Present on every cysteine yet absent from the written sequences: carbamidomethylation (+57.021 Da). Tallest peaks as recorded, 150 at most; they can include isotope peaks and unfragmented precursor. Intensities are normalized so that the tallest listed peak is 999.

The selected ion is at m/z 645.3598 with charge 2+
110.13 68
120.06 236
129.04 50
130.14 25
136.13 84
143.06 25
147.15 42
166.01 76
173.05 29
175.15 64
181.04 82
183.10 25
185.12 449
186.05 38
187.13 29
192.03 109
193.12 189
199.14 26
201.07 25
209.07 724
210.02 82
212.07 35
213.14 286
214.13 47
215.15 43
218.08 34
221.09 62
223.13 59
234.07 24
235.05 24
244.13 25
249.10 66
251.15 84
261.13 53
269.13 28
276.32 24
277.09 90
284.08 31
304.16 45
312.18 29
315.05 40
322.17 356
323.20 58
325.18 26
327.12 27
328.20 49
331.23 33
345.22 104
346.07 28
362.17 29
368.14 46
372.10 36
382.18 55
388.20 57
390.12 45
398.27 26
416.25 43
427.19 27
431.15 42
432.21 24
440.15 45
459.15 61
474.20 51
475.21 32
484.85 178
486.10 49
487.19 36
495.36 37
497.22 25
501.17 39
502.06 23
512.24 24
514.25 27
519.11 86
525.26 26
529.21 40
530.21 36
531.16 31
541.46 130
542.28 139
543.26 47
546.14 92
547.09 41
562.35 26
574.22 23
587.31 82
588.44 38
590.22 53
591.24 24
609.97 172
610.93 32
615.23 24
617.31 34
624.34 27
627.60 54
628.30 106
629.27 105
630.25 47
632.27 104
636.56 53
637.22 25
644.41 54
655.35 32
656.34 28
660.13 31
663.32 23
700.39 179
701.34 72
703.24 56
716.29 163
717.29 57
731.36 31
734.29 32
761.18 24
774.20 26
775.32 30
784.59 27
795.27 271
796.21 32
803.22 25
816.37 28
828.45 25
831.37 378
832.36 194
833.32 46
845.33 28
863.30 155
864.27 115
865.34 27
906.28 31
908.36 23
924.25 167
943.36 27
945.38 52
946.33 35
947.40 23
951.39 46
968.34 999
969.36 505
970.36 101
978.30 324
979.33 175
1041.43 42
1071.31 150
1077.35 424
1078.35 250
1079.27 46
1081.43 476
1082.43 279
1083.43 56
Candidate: AHIHMLLEGLR
Assignment confidence: 0.99
Other possibilities: none in contention
Theoretical neutral mass: 1288.7074 Da
Precursor mass error: -1.8 ppm
Matched intensity: 42%
Bonds covered: 9 of 10
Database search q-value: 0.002
Species: Homo sapiens
Order taken from the database: G9-L10
Peak annotations: 175.15: y1; 181.04: a2; 192.03: b2-NH3; 209.07: b2; 304.16: b3-H2O; 322.17: b3; 327.12: y3-H2O; 345.22: y3; 431.15: a4; 459.15: b4; 474.20: y4; 484.85: y8^2; 541.46: y9^2; 587.31: y5; 588.44: y5+i; 590.22: b5; 591.24: b5+i; 609.97: y10^2; 700.39: y6; 701.34: y6+i; 703.24: b6; 816.37: b7; 831.37: y7; 832.36: y7+i; 945.38: b8; 946.33: b8+i; 968.34: y8; 969.36: y8+i; 1081.43: y9; 1082.43: y9+i

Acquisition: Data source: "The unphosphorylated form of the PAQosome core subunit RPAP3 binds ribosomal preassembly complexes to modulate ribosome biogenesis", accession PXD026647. Organism: Homo sapiens. Recorded for this sample: strain: HEK293T; material: cells; extract: anti-FLAG affinity purification. The proteins underwent trypsin digestion. Acquisition was done on Orbitrap Fusion. Fragment m/z values are accurate only to about 0.5.